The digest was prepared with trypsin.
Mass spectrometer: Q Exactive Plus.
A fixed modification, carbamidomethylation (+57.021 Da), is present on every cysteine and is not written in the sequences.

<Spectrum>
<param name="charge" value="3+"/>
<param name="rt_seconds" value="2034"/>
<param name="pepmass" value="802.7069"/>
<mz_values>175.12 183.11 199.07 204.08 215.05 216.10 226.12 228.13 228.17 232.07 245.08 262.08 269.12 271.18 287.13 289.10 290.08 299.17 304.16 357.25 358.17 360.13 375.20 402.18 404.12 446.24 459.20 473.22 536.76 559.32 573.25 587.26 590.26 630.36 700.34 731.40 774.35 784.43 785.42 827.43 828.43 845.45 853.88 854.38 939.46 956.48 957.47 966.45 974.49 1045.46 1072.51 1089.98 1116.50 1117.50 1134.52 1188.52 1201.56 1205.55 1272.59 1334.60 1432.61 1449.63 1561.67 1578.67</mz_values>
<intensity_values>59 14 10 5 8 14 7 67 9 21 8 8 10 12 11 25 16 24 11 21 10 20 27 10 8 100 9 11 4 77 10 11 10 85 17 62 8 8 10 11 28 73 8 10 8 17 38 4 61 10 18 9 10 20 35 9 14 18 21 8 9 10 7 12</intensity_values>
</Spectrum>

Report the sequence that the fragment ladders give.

The precursor is at m/z 802.7069, its charge is 3+, and its neutral mass is 2405.099 Da.

y ions in order from the C-terminus, measured from water plus a proton (19.018):
y1 175.12: +156.10 = R
y2 304.16: +129.04 = E
y3 375.20: +71.04 = A
y4 446.24: +71.04 = A
y5 559.32: +113.08 = L/I
y6 630.36: +71.04 = A
y7 731.40: +101.04 = T
y8 845.45: +114.05 = N
y9 974.49: +129.04 = E
y10 1134.52: +160.03 = C(+57.02)
y11 1205.55: +71.03 = A
y12 1334.60: +129.05 = E
y13 1449.63: +115.03 = D
y14 1578.67: +129.04 = E
MH+ - last y ion: 827.44 = a stretch of undetermined residues

b ladder, starting at 1.007 for a proton, read from the N-terminus:
b? 228.13: +227.12 = perhaps A + R, or L/I + N, or Q + V (order unknown)
b? 299.17: +71.04 = A
b? 459.20: +160.03 = C(+57.02)
b? 587.26: +128.06 = Q
b? 700.34: +113.08 = L/I
b? 828.43: +128.09 = K
b? 957.47: +129.04 = E
b? 1072.51: +115.04 = D
b? 1201.56: +129.05 = E
b? 1272.59: +71.03 = A
b? 1432.61: +160.02 = C(+57.02)
b? 1561.67: +129.06 = E

Sequence with mass gaps: <gap 227.12>ACQLKEDEACENTALAAER. Read L as L or I.

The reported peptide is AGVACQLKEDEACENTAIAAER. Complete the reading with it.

AGV accounts for the 227.12 gap (calc. 227.127).
The peptide's calculated mass is 2405.095 Da.

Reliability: 0.99
Fragment assignments:
m/z 446.24: y4
m/z 630.36: y6
m/z 559.32: y5
m/z 845.45: y8
m/z 228.13: b3
m/z 731.40: y7
m/z 974.49: y9
m/z 175.12: y1
m/z 957.47: b9
m/z 1134.52: y10
m/z 828.43: b8
m/z 375.20: y3
m/z 289.10: internal CQ
m/z 299.17: b4
m/z 232.07: internal AC
m/z 1272.59: b12
m/z 1117.50: y10-NH3
m/z 360.13: internal ACQ
m/z 1072.51: b10
m/z 1205.55: y11
m/z 700.34: b7
m/z 956.48: y9-H2O
m/z 290.08: internal CE
m/z 1201.56: b11
m/z 216.10: internal NT
m/z 271.18: a4
m/z 1578.67: y14
m/z 304.16: y2
m/z 287.13: y2-NH3
m/z 473.22: internal ACQL
m/z 587.26: b6
m/z 827.43: y8-H2O
m/z 1045.46: y18-H2O^2
m/z 402.18: internal CQL
m/z 1449.63: y13
m/z 854.38: y15^2 isotope
m/z 358.17: y3-NH3
m/z 1116.50: b21^2
m/z 1089.98: y19^2
m/z 1188.52: y11-NH3
m/z 459.20: b5
m/z 1432.61: b13
m/z 262.08: internal CE-CO
m/z 853.88: y15^2
m/z 245.08: internal ED
m/z 939.46: b9-H2O
m/z 1334.60: y12
m/z 404.12: internal CEN
m/z 1561.67: b14
m/z 204.08: internal AC-CO
m/z 536.76: b10^2